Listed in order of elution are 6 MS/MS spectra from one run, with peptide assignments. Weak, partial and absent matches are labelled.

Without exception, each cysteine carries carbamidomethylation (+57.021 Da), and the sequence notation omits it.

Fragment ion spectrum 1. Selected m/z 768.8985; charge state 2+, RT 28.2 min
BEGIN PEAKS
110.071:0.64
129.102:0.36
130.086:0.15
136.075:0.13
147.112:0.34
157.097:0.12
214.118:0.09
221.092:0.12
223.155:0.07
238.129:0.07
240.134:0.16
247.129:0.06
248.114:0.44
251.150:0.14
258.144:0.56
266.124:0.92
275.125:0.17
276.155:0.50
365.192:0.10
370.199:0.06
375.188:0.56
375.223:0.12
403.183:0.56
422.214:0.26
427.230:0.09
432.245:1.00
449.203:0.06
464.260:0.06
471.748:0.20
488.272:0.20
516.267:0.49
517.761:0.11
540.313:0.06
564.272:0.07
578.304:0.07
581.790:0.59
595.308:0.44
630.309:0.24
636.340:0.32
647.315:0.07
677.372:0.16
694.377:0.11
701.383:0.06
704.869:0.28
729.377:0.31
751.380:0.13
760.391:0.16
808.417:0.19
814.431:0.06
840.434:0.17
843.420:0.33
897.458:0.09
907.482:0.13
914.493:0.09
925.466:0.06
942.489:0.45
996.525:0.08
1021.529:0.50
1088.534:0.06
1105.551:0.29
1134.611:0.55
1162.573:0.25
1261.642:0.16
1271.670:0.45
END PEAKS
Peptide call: none found
Measured neutral mass: 1535.782 Da

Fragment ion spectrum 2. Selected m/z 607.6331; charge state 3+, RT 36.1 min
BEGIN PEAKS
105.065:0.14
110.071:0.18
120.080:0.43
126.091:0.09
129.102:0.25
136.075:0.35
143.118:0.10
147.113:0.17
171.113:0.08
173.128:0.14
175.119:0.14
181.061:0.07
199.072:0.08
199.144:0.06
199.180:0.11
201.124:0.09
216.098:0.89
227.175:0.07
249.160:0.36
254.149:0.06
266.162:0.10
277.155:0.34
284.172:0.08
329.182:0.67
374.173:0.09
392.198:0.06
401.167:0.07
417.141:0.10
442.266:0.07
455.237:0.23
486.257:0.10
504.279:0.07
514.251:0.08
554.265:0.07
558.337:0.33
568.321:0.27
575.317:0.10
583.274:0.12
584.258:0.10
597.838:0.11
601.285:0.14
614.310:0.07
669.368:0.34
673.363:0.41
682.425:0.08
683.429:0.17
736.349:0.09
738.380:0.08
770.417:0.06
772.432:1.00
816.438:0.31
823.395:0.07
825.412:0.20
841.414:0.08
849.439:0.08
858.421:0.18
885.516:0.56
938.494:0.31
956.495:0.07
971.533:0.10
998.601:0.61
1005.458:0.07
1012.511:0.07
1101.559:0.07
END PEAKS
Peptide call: [+42.0106]-KDDISLSGM[+15.9949]FTLGNHK
Confidence in the match: 0.85
Next best: none of these, probability 0.15
Elemental formula: C78H125N21O27S
Calculated monoisotopic mass: 1819.8774 Da
Precursor error: +0.0 ppm
Intensity explained: 29%
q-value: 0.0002
Measured neutral mass: 1819.877 Da
Order not shown by the fragments: S7-G8, G13-N14
Peaks accounted for:
110.07: immonium H
120.08: immonium F
129.10: y1-H2O
143.12: a1
147.11: y1
171.11: b1
266.16: y2-H2O
284.17: y2
392.20: b7-H2O++
401.17: b3
455.24: y4
486.26: a4
514.25: b4
554.27: y10++
568.32: y5
583.27: b5-H2O
584.26: b5-NH3
601.29: b5
669.37: y6
816.44: y7
858.42: b8
956.50: y9-CH4SO
1005.46: b9

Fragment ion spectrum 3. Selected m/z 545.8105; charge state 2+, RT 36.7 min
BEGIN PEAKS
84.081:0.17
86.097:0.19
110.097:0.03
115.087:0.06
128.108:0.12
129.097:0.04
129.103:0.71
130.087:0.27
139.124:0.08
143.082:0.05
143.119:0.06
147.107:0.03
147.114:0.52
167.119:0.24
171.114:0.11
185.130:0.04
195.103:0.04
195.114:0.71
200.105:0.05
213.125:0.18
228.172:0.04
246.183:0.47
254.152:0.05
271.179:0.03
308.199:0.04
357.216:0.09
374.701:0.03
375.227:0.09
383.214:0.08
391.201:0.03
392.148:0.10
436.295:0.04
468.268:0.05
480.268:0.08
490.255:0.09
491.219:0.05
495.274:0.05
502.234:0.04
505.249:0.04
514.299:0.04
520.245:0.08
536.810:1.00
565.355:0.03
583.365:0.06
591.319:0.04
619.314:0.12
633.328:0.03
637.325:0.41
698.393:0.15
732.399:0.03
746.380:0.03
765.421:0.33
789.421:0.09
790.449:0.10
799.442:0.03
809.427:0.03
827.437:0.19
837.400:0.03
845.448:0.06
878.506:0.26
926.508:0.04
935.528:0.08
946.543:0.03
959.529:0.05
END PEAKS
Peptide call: [+42.0106]-LGIKFDEVK
Confidence in the match: 0.90
Elemental formula: C51H83N11O15
Calculated monoisotopic mass: 1089.6070 Da
Precursor error: -0.5 ppm
Intensity explained: 83%
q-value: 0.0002
Measured neutral mass: 1089.606 Da
Order not shown by the fragments: none
Peaks accounted for:
84.08: immonium K-NH3
86.10: immonium L/I
128.11: a1
129.10: y1-H2O
130.09: y1-NH3
143.12: int GI-CO
147.11: y1
171.11: int GI
185.13: a2
195.11: b2-H2O
213.13: b2
228.17: y2-H2O
246.18: y2
308.20: b3-H2O
357.22: y3-H2O
374.70: y6-NH3++
375.23: y3
383.21: y6++
391.20: int KFD
392.15: int FDE
436.30: b4-H2O
468.27: y8++
490.26: y4
491.22: int FDEV
520.25: int KFDE
536.81: prec-H2O++
583.37: b5-H2O
619.31: y5-H2O
637.33: y5
698.39: b6-H2O
765.42: y6
827.44: b7-H2O
845.45: b7
878.51: y7
926.51: b8-H2O
935.53: y8

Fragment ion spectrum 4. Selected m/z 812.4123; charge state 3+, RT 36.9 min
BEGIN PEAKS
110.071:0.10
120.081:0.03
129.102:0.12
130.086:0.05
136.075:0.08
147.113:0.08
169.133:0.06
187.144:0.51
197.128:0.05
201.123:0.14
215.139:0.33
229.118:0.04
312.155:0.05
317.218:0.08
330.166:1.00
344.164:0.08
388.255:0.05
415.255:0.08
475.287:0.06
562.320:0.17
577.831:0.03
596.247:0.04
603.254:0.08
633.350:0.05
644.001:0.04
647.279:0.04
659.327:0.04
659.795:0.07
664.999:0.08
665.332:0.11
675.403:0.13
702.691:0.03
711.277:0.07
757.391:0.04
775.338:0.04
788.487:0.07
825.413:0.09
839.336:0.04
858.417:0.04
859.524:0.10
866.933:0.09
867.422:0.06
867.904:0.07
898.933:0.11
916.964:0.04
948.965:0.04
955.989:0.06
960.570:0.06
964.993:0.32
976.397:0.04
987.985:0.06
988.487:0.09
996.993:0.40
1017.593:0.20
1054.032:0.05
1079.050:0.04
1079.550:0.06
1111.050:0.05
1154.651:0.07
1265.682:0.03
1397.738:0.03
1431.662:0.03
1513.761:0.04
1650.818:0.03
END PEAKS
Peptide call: none found
Measured neutral mass: 2434.215 Da

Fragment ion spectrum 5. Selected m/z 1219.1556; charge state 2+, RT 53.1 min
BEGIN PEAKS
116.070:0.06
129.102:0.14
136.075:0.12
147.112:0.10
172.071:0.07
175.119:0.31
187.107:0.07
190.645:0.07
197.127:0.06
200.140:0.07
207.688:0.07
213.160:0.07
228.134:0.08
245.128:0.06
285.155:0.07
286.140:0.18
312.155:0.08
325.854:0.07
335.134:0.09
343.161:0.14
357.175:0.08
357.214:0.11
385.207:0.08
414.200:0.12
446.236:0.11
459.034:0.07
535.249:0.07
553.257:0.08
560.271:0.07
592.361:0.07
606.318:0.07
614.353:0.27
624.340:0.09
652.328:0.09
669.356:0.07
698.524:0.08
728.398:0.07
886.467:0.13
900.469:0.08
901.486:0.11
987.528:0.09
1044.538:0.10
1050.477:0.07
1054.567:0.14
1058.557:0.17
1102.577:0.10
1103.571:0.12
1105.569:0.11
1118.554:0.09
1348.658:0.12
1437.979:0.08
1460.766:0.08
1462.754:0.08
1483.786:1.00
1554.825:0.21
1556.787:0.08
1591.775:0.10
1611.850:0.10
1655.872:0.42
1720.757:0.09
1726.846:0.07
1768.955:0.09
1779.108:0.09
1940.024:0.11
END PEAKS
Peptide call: LGDVLGNITAPLSQAGNNIGE[+14.0157]TIR
Confidence in the match: 0.35
Next best: none of these, probability 0.65
Measured neutral mass: 2436.297 Da
Peaks accounted for:
175.12: y1
285.16: int LGN
286.14: b3
357.21: a4
385.21: b4
652.33: b7-NH3
669.36: b7
987.53: y9
1058.56: y10
1483.79: y14
1554.83: y15
1655.87: y16
1768.96: y17
1940.02: y19

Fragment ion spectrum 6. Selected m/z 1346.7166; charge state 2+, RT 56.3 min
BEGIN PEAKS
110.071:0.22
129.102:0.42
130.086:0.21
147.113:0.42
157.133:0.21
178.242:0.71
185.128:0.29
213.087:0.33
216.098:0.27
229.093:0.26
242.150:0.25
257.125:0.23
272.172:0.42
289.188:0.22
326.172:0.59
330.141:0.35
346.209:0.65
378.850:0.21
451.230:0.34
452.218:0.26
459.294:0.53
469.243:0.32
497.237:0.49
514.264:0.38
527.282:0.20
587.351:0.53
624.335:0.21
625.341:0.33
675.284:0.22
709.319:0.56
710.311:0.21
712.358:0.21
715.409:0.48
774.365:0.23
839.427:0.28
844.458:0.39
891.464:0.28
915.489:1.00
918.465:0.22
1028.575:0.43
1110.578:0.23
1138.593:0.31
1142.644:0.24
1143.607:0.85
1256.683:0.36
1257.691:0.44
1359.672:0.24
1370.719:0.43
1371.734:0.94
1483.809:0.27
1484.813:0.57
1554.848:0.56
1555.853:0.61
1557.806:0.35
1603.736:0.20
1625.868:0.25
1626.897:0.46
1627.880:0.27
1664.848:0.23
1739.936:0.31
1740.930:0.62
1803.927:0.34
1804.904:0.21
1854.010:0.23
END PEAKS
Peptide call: ALTNNPDLLN[+0.9840]AALNIDIAEQQLGAAK
Confidence in the match: 0.85
Next best: ALTNNPDLLNAALNIDIAEQQLGAAK isolated at M+1, probability 0.05
Either deamidation, or the instrument picked a heavier isotope.
Elemental formula: C116H194N32O41
Calculated monoisotopic mass: 2691.4079 Da
Precursor error: +4.0 ppm
Intensity explained: 61%
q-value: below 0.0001
Measured neutral mass: 2691.419 Da
Order not shown by the fragments: A1-L2, T3-N5, P6-L8
Peaks accounted for for the first candidate:
129.10: y1-H2O
130.09: y1-NH3
147.11: y1
157.13: a2
185.13: b2
213.09: int PD
216.10: int TN
229.09: int NN
242.15: int QL
257.13: int QQ
289.19: y3
326.17: int PDL
330.14: int TNN
346.21: y4
459.29: y5
497.24: b5-NH3
514.26: b5
587.35: y6
709.32: b7-NH3
715.41: y7
839.43: b8
844.46: y8
915.49: y9
1028.58: y10
1143.61: y11
1256.68: y12
1257.69: y12 isotope
1370.72: y13
1483.81: y14
1554.85: y15
1555.85: y15 isotope
1625.87: y16
1664.85: b16
1740.93: y17
1854.01: y18

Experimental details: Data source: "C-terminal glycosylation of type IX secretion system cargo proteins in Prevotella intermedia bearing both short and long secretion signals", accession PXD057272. Sample organism: Prevotella intermedia ATCC 25611 = DSM 20706. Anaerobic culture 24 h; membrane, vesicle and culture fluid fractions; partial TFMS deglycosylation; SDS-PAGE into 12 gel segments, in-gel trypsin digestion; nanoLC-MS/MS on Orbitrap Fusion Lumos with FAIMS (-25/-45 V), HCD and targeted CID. Sample details: strain: ATCC 25611; medium: brain-heart infusion and tryptic soy broth with hemin, vitamin K and cysteine; time: 24 h growth. Protease: trypsin. Note that the instrument was Orbitrap Fusion Lumos.